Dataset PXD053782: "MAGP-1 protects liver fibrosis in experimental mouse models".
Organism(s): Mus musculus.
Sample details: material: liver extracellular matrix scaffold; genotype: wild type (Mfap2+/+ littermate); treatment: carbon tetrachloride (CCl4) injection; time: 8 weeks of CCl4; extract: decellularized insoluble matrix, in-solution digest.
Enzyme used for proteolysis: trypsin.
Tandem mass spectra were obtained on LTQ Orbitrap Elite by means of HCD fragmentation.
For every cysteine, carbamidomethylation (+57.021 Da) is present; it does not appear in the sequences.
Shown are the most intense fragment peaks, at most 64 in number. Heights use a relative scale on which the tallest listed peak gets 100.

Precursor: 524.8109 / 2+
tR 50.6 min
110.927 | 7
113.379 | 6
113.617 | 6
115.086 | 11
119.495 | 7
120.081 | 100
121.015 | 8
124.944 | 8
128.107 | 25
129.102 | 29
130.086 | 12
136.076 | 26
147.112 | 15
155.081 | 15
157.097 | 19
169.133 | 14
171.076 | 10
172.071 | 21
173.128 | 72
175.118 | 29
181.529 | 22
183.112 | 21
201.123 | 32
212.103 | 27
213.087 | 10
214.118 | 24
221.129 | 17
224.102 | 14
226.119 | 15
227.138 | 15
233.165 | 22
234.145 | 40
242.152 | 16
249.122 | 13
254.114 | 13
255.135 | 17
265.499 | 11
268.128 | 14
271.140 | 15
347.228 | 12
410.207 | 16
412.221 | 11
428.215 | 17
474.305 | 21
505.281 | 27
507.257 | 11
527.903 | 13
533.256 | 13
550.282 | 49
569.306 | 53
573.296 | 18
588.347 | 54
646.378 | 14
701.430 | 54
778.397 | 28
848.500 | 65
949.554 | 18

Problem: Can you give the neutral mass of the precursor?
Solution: A neutral mass of 1047.607 Da follows from (m/z − 1.00728) × 2.

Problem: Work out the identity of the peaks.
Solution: 120.081 is imm. F | 173.128 is a(2) | 848.500 is y(7) | 701.430 is y(6) | 588.347 is y(5) | 201.123 is b(2) | 175.118 is y(1) | 474.305 is y(4) | 183.112 is b(2)-H2O | 949.554 is y(8)

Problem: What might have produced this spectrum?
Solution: VTFLNTVVR - high

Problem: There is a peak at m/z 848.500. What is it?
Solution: m/z 848.500, ion y(7), the last 7 residues (FLNTVVR), charge 1+.

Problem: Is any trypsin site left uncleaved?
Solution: No, none.